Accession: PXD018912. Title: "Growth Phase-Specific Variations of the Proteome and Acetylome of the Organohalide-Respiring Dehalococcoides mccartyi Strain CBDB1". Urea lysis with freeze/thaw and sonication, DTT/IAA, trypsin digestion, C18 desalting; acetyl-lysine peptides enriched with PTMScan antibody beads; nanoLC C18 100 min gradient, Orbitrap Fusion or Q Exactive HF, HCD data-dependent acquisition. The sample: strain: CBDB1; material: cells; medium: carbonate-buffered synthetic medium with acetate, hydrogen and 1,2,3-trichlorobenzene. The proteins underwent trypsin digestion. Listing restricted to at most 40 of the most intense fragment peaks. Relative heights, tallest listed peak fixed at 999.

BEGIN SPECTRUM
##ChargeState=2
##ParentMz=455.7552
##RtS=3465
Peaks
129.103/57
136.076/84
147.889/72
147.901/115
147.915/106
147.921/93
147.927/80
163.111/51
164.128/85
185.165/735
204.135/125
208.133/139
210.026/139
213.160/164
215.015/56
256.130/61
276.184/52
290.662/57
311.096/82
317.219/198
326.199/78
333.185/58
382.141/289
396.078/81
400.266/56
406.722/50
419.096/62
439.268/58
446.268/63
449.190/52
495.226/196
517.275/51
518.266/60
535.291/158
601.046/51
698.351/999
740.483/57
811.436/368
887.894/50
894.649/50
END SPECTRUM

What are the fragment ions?
ion	m/z
y_2+	204.135
y_3+	317.219
y_4+	535.291
y_5+	698.351
y_6+	811.436
b_2+	213.160
y_1-H2O+	129.103
y_4-H2O+	517.275
y_4-NH3+	518.266
a_2+	185.165
internal-YW[Dioxidation]	382.141
internal-LYW[Dioxidation]	495.226
imm. Y	136.076

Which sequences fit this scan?
VLYW[Dioxidation]IGK
How sure: strong